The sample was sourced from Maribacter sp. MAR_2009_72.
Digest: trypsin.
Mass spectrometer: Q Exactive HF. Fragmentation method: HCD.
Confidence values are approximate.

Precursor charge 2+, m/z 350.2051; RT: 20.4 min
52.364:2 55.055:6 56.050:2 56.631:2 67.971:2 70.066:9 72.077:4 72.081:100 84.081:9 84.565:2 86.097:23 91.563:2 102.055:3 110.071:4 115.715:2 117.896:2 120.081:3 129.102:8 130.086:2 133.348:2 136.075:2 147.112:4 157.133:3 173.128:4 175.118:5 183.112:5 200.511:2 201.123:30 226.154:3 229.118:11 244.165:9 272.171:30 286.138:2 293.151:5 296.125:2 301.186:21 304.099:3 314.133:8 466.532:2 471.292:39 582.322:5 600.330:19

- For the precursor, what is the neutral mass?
  698.396 Da [(m/z − 1.00728) × 2].

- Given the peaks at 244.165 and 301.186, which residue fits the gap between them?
  Spacing 57.021 -> glycine (G), residue mass 57.021.

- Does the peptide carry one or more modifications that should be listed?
  No, there is none to report.

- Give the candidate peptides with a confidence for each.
  VEGIGPK
Reliability: 99%

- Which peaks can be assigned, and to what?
  147.11 y1, 244.17 y2, 301.19 y3, 471.29 y5, 600.33 y6, 229.12 b2, 286.14 b3, 129.10 y1-H2O, 130.09 y1-NH3, 226.15 y2-H2O, 582.32 y6-H2O, 201.12 a2, 70.07 imm P, 72.08 imm V, 84.08 imm K-NH3, 86.10 imm L/I, 102.06 imm E

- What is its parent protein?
  Small ribosomal subunit protein uS2 (rpsB, A0A1H4MRI2, Maribacter dokdonensis), residues 301 to 307; number of other genes with the same peptide: 5.